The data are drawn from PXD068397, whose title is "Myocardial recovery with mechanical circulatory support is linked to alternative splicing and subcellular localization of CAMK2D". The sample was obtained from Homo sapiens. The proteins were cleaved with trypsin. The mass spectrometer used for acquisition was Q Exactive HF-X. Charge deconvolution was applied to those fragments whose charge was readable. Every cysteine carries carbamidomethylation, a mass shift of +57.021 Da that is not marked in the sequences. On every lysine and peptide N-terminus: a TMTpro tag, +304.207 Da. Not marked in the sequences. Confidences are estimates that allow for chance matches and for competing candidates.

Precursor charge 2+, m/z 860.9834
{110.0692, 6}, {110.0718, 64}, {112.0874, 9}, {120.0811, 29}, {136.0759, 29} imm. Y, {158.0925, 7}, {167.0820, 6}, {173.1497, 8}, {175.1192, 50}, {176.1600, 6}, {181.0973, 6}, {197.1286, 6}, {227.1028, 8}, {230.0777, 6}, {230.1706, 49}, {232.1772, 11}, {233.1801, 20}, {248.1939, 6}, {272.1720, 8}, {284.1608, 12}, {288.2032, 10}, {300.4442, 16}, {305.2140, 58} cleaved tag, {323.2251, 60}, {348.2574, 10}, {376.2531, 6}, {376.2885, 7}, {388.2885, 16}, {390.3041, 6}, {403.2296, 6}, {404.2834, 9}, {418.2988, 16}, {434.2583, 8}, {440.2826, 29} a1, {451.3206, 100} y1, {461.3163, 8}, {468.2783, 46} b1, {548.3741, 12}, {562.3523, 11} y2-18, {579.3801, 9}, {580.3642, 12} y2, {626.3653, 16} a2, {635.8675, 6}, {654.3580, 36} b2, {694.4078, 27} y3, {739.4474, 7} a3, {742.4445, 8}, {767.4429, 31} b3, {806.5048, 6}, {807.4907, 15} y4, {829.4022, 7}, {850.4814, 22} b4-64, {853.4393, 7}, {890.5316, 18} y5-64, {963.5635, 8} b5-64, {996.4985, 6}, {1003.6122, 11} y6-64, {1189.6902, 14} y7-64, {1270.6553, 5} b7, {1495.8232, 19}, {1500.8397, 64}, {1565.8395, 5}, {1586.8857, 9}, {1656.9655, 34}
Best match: YWLM[Oxidation]LNEK (prob. 99%)
Formula: C68[13C]14H127N13[15N]4O20S | Theoretical neutral mass: 1719.9515 Da | Mass error: +0.4 ppm | Matched intensity: 42% | Backbone bonds with an ion: 7 of 7 | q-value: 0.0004 | Source protein: Prostaglandin E synthase 2 (PTGES2, Q9H7Z7) | Protein's organism: Homo sapiens | Observed mass: 1719.952 Da